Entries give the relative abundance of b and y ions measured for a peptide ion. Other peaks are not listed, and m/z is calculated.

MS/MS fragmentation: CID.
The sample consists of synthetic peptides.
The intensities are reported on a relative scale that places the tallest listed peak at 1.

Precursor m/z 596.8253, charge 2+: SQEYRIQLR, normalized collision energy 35
[175.119, 0.066] <y1+>;
[216.098, 0.064] <b2+>;
[265.176, 0.002] <y4++>;
[288.203, 0.049] <y2+>;
[332.656, 0.002] <b5++>;
[343.227, 0.015] <y5++>;
[345.140, 0.055] <b3+>;
[389.198, 0.004] <b6++>;
[416.262, 0.155] <y3+>;
[424.759, 1.000] <y6++>;
[453.227, 0.011] <b7++>;
[489.280, 0.031] <y7++>;
[508.204, 0.009] <b4+>;
[509.769, 0.009] <b8++>;
[529.346, 0.216] <y4+>;
[553.309, 0.048] <y8++>;
[664.305, 0.097] <b5+>;
[685.447, 0.008] <y5+>;
[777.389, 0.051] <b6+>;
[848.510, 0.006] <y6+>;
[905.448, 0.156] <b7+>;
[977.553, 0.010] <y7+>;
[1018.532, 0.270] <b8+>

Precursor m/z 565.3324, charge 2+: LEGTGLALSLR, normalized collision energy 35
[175.119, 0.030] <y1+>;
[243.134, 0.283] <b2+>;
[280.182, 0.002] <y5++>;
[288.203, 0.080] <y2+>;
[300.155, 0.054] <b3+>;
[336.724, 0.001] <y6++>;
[365.235, 0.011] <y7++>;
[375.235, 0.335] <y3+>;
[401.203, 0.090] <b4+>;
[444.269, 0.052] <y9++>;
[458.225, 0.043] <b5+>;
[488.319, 0.353] <y4+>;
[508.790, 0.060] <y10++>;
[559.356, 0.515] <y5+>;
[571.309, 0.022] <b6+>;
[642.346, 0.079] <b7+>;
[672.440, 0.156] <y6+>;
[729.462, 0.461] <y7+>;
[755.430, 0.100] <b8+>;
[830.509, 0.100] <y8+>;
[842.462, 0.029] <b9+>;
[887.531, 1.000] <y9+>;
[955.546, 0.027] <b10+>;
[1016.573, 0.040] <y10+>

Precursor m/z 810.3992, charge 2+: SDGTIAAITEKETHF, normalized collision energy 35
[260.088, 0.012] <b3+>;
[303.145, 0.130] <y2+>;
[361.135, 0.079] <b4+>;
[404.193, 0.119] <y3+>;
[446.214, 0.047] <y7++>;
[474.219, 0.065] <b5+>;
[502.756, 0.020] <y8++>;
[533.235, 0.104] <y4+>;
[538.275, 0.030] <y9++>;
[544.285, 0.007] <b11++>;
[545.257, 0.049] <b6+>;
[573.793, 0.077] <y10++>;
[616.294, 0.135] <b7+>;
[630.335, 0.161] <y11++>;
[659.330, 0.011] <b13++>;
[661.330, 0.301] <y5+>;
[680.859, 0.063] <y12++>;
[709.370, 0.925] <y13++>;
[727.860, 0.805] <b14++>;
[729.378, 0.140] <b8+>;
[790.373, 0.213] <y6+>;
[830.425, 0.042] <b9+>;
[891.421, 1.000] <y7+>;
[959.468, 0.048] <b10+>;
[1004.505, 0.640] <y8+>;
[1075.542, 0.722] <y9+>;
[1087.563, 0.038] <b11+>;
[1146.579, 0.815] <y10+>;
[1216.606, 0.238] <b12+>;
[1259.663, 0.129] <y11+>;
[1317.653, 0.286] <b13+>;
[1360.711, 0.007] <y12+>;
[1417.732, 0.006] <y13+>;
[1454.712, 0.006] <b14+>

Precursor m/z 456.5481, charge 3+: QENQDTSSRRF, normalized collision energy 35
[166.086, 0.016] <y1+>;
[239.648, 0.002] <y3++>;
[258.108, 0.026] <b2+>;
[283.164, 0.037] <y4++>;
[322.187, 0.002] <y2+>;
[326.680, 0.142] <y5++>;
[372.151, 0.069] <b3+>;
[377.204, 1.000] <y6++>;
[434.717, 0.663] <y7++>;
[498.746, 0.234] <y8++>;
[555.768, 0.534] <y9++>;
[565.320, 0.003] <y4+>;
[601.779, 0.012] <b10++>;
[615.237, 0.095] <b5+>;
[620.289, 0.049] <y10++>;
[652.353, 0.001] <y5+>;
[753.400, 0.002] <y6+>

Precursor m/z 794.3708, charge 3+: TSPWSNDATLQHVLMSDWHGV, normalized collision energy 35
[286.140, 0.013] <b3+>;
[307.140, 0.005] <y5++>;
[312.167, 0.044] <y3+>;
[416.176, 0.012] <y7++>;
[472.219, 0.146] <b4+>;
[472.718, 0.146] <y8++>;
[498.246, 0.849] <y4+>;
[522.253, 0.026] <y9++>;
[559.251, 0.069] <b5+>;
[590.782, 0.217] <y10++>;
[613.273, 0.134] <y5+>;
[669.807, 0.056] <b12++>;
[673.294, 0.323] <b6+>;
[700.305, 0.367] <y6+>;
[711.353, 0.319] <y12++>;
[761.877, 0.353] <y13++>;
[788.321, 0.032] <b7+>;
[797.396, 0.071] <y14++>;
[831.345, 0.344] <y7+>;
[841.404, 0.167] <b15++>;
[854.909, 0.356] <y15++>;
[859.358, 0.043] <b8+>;
[911.931, 1.000] <y16++>;
[942.433, 0.633] <b17++>;
[944.429, 0.679] <y8+>;
[960.406, 0.022] <b9+>;
[1043.498, 0.172] <y9+>;
[1073.490, 0.042] <b10+>;
[1132.513, 0.039] <b20++>;
[1140.529, 0.026] <y20++>;
[1180.557, 0.025] <y10+>;
[1201.548, 0.053] <b11+>;
[1550.760, 0.010] <b14+>;
[1593.784, 0.013] <y14+>

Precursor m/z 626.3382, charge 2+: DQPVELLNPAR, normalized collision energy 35
[244.093, 0.119] <b2+>;
[246.156, 0.002] <y2+>;
[341.146, 0.009] <b3+>;
[342.214, 0.013] <y6++>;
[343.209, 0.283] <y3+>;
[406.735, 0.011] <y7++>;
[440.214, 0.052] <b4+>;
[456.269, 0.011] <y8++>;
[457.252, 0.363] <y4+>;
[504.795, 1.000] <y9++>;
[569.257, 0.133] <b5+>;
[570.336, 0.153] <y5+>;
[682.341, 0.087] <b6+>;
[683.420, 0.171] <y6+>;
[795.425, 0.250] <b7+>;
[812.462, 0.155] <y7+>;
[909.468, 0.124] <b8+>;
[911.531, 0.035] <y8+>;
[1008.584, 0.644] <y9+>;
[1077.557, 0.014] <b10+>;
[1136.642, 0.002] <y10+>

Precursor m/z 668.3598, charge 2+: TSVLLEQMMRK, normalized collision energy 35
[189.087, 0.007] <b2+>;
[288.155, 0.186] <b3+>;
[303.214, 0.105] <y2+>;
[347.180, 0.028] <y5++>;
[401.239, 0.147] <b4+>;
[411.702, 0.030] <y6++>;
[434.254, 0.157] <y3+>;
[468.244, 0.119] <y7++>;
[514.324, 0.074] <b5+>;
[524.786, 0.290] <y8++>;
[565.295, 0.298] <y4+>;
[574.320, 0.541] <y9++>;
[595.307, 0.085] <b10++>;
[617.836, 0.157] <y10++>;
[643.366, 0.085] <b6+>;
[693.353, 0.500] <y5+>;
[771.425, 0.056] <b7+>;
[822.396, 1.000] <y6+>;
[902.465, 0.091] <b8+>;
[935.480, 0.818] <y7+>;
[1033.506, 0.026] <b9+>;
[1048.564, 0.451] <y8+>;
[1147.633, 0.078] <y9+>;
[1189.607, 0.219] <b10+>;
[1234.665, 0.005] <y10+>

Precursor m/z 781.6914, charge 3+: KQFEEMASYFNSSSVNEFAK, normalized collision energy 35
[247.634, 0.005] <y4++>;
[257.161, 0.009] <b2+>;
[267.140, 0.008] <b4++>;
[354.190, 0.017] <y6++>;
[365.218, 0.193] <y3+>;
[397.706, 0.026] <y7++>;
[404.229, 0.038] <b3+>;
[432.700, 0.018] <b7++>;
[441.222, 0.014] <y8++>;
[476.216, 0.106] <b8++>;
[484.738, 0.059] <y9++>;
[494.261, 0.152] <y4+>;
[533.272, 0.260] <b4+>;
[541.759, 0.145] <y10++>;
[557.747, 0.136] <b9++>;
[608.304, 0.771] <y5+>;
[615.293, 0.132] <y11++>;
[631.282, 0.515] <b10++>;
[662.314, 0.097] <b5+>;
[688.303, 0.651] <b11++>;
[696.825, 0.132] <y12++>;
[707.372, 0.533] <y6+>;
[731.819, 1.000] <b12++>;
[740.341, 0.189] <y13++>;
[775.335, 0.009] <b13++>;
[775.860, 0.009] <y14++>;
[793.355, 0.175] <b6+>;
[794.404, 0.799] <y7+>;
[818.851, 0.231] <b14++>;
[864.392, 0.306] <b7+>;
[868.385, 0.356] <b15++>;
[881.436, 0.853] <y8+>;
[905.901, 0.029] <y16++>;
[925.407, 0.171] <b16++>;
[951.424, 0.310] <b8+>;
[968.468, 0.495] <y9+>;
[970.423, 0.111] <y17++>;
[989.928, 0.477] <b17++>;
[1043.957, 0.046] <y18++>;
[1082.511, 0.472] <y10+>;
[1114.487, 0.452] <b9+>;
[1229.580, 0.135] <y11+>;
[1261.556, 0.155] <b10+>;
[1375.599, 0.098] <b11+>;
[1392.643, 0.018] <y12+>;
[1479.675, 0.005] <y13+>;
[1735.763, 0.003] <b15+>

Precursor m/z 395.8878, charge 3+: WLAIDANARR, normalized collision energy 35
[166.114, 0.001] <y2++>;
[175.119, 0.007] <y1+>;
[201.632, 0.001] <y3++>;
[258.654, 0.006] <y4++>;
[294.172, 0.105] <y5++>;
[300.171, 0.135] <b2+>;
[331.220, 0.001] <y2+>;
[351.686, 0.024] <y6++>;
[371.208, 0.020] <b3+>;
[402.257, 0.001] <y3+>;
[408.228, 0.104] <y7++>;
[443.746, 1.000] <y8++>;
[484.292, 0.005] <b4+>;
[500.288, 0.129] <y9++>;
[506.272, 0.017] <b9++>;
[516.300, 0.001] <y4+>;
[599.319, 0.008] <b5+>

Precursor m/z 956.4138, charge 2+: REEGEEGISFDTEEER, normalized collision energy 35
[286.151, 0.022] <b2+>;
[304.162, 0.088] <y2+>;
[415.194, 0.081] <b3+>;
[433.204, 0.107] <y3+>;
[472.215, 0.021] <b4+>;
[494.223, 0.002] <b9++>;
[506.715, 0.001] <y8++>;
[562.247, 0.038] <y4+>;
[563.257, 0.001] <y9++>;
[591.767, 0.002] <y10++>;
[601.258, 0.137] <b5+>;
[625.270, 0.006] <b11++>;
[663.294, 0.724] <y5+>;
[675.794, 0.011] <b12++>;
[730.300, 0.238] <b6+>;
[740.315, 0.002] <b13++>;
[778.321, 0.041] <y6+>;
[787.322, 0.041] <b7+>;
[804.837, 0.004] <b14++>;
[869.358, 0.017] <b15++>;
[878.363, 0.011] <y15++>;
[900.406, 0.129] <b8+>;
[925.390, 0.086] <y7+>;
[987.438, 0.035] <b9+>;
[1012.422, 0.054] <y8+>;
[1125.506, 0.028] <y9+>;
[1134.506, 0.052] <b10+>;
[1182.527, 0.272] <y10+>;
[1249.533, 1.000] <b11+>;
[1311.570, 0.113] <y11+>;
[1350.581, 0.025] <b12+>;
[1440.613, 0.012] <y12+>;
[1479.623, 0.131] <b13+>;
[1497.634, 0.160] <y13+>;
[1608.666, 0.216] <b14+>;
[1626.677, 0.051] <y14+>;
[1737.709, 0.105] <b15+>;
[1755.719, 0.053] <y15+>